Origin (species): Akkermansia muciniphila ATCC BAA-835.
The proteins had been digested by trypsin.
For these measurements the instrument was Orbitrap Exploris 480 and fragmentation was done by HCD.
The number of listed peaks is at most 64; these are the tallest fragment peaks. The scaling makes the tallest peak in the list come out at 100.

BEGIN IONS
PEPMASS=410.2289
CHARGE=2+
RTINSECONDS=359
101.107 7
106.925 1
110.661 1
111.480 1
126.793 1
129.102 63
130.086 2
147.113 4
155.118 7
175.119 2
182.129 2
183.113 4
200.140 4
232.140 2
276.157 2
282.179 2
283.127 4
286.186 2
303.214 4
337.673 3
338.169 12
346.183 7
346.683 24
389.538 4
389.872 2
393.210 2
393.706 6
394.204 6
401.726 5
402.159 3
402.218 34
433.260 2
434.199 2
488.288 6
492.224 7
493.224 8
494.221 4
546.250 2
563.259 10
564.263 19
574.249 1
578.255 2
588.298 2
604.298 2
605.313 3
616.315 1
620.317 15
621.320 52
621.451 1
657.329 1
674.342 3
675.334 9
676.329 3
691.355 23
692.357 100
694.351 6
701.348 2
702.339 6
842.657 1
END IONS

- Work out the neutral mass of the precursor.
  Taking the proton mass 1.00728 off the m/z and then multiplying by 2 gives 818.443 Da.

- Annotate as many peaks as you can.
  y1	147.113
y2	303.214
y5	620.317
y6	691.355
y6^2+	346.183
b2	200.140
y1-18	129.102
y1-17	130.086
y2-17	286.186
b2-18	182.129
b2-17	183.113
a1	101.107

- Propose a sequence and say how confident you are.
  KAGMERK (confidence 0.95)

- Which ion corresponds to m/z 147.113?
  m/z 147.113 represents y1, namely the last residue (K), charge 1+.

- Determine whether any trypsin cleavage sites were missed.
  After K1 and R6; 2 in total.

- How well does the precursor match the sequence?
  Theory gives m/z 410.2289; the error is then 0.0 ppm.